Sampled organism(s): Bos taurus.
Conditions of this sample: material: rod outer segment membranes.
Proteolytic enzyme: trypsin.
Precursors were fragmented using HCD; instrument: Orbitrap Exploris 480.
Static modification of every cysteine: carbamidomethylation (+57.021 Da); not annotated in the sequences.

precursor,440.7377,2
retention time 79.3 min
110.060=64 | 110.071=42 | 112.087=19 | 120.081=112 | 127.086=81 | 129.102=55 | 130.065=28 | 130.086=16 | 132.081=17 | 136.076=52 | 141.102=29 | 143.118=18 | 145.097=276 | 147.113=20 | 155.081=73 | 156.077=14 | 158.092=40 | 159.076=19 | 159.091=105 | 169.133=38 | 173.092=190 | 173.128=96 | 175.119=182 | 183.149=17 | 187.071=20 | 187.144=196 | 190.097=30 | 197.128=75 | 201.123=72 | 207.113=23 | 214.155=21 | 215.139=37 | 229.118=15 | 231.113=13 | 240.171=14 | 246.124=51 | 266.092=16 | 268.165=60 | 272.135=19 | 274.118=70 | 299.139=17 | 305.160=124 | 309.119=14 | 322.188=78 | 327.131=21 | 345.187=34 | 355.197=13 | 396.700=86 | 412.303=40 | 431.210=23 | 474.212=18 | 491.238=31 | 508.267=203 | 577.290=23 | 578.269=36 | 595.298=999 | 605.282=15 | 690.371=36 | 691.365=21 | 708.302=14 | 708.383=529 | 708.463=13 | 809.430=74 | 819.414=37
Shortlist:
1) ATISWFR, 99%
Mods: none; Calculated mass: 879.4603 Da; Mass error: +0.6 ppm; Explained intensity: 79%; Source protein: Neural cell adhesion molecule 1 (NCAM1, P31836); Residues: 443-449; Organism: Bos taurus; Order taken from the database: none
Fragment ions: [(175.119, "y1"), (322.188, "y2"), (508.267, "y3"), (595.298, "y4"), (708.383, "y5"), (809.430, "y6"), (173.092, "b2"), (158.092, "y1-NH3"), (305.160, "y2-NH3"), (491.238, "y3-NH3"), (577.290, "y4-H2O"), (578.269, "y4-NH3"), (690.371, "y5-H2O"), (155.081, "b2-H2O"), (268.165, "b3-H2O"), (355.197, "b4-H2O"), (145.097, "a2"), (173.128, "internal IS-CO"), (187.144, "internal TI-CO"), (197.128, "internal TI-H2O"), (201.123, "internal IS"), (215.139, "internal TI"), (246.124, "internal SW-CO"), (274.118, "internal SW"), (112.087, "immonium R-NH3"), (120.081, "immonium F"), (159.091, "immonium W")]